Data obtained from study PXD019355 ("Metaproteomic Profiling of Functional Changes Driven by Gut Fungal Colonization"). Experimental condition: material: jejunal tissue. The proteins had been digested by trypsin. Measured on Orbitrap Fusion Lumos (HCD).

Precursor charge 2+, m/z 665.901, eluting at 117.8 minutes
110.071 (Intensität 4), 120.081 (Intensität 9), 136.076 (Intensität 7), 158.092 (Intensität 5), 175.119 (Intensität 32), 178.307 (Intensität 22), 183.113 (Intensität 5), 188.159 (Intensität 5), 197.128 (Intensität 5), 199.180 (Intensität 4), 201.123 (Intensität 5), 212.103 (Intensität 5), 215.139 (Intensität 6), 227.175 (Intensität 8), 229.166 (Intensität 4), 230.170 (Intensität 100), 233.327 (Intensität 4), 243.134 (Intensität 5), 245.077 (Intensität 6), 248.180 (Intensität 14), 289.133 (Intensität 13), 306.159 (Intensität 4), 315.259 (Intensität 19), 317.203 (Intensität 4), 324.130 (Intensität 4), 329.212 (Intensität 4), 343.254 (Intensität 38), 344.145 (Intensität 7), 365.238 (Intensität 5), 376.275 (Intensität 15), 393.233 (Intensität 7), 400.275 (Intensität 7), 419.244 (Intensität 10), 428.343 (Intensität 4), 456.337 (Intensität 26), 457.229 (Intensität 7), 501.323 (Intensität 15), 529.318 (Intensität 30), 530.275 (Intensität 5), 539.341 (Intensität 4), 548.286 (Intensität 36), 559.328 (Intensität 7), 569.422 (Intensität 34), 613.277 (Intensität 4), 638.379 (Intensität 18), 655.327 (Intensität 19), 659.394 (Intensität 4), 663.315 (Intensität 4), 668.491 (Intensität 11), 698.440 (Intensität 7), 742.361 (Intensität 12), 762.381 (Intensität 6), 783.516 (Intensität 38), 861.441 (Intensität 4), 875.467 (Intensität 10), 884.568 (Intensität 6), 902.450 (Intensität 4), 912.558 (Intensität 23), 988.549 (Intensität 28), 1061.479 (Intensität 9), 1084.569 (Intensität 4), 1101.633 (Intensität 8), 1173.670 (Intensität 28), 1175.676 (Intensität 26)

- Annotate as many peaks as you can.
  175.119 -> y1 +R, 306.159 -> y2 +M, 419.244 -> y3 +I, 548.286 -> y4 +E, 663.315 -> y5 +D, 762.381 -> y6 +V, 875.467 -> y7 +L, 988.549 -> y8 +L, 343.254 -> b1 +[+229.1629]-I, 456.337 -> b2 +L, 569.422 -> b3 +L, 668.491 -> b4 +V, 783.516 -> b5 +D, 912.558 -> b6 +E, 158.092 -> y1-NH3, 289.133 -> y2-NH3, 530.275 -> y4-H2O, 315.259 -> a1, 428.343 -> a2, 884.568 -> a6, 199.180 -> internal LL-CO, 215.139 -> internal EI-CO, 227.175 -> internal LL, 243.134 -> internal EI, 245.077 -> internal DE, 344.145 -> internal VDE, 457.229 -> internal LVDE, 230.170 -> tag ion

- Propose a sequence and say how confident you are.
  [+229.1629]-ILLVDEIMR
Reliability: confident, 99%
Alternative assignments: none

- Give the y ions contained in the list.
  y1, y2, y3, y4, y5, y6, y7 and y8.

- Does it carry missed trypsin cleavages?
  Zero.

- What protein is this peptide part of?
  T-complex protein 1 subunit zeta (Cct6a, P80317), residues 515 to 523 (shared; other genes: 1).

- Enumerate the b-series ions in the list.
  b1, b2, b3, b4, b5 and b6.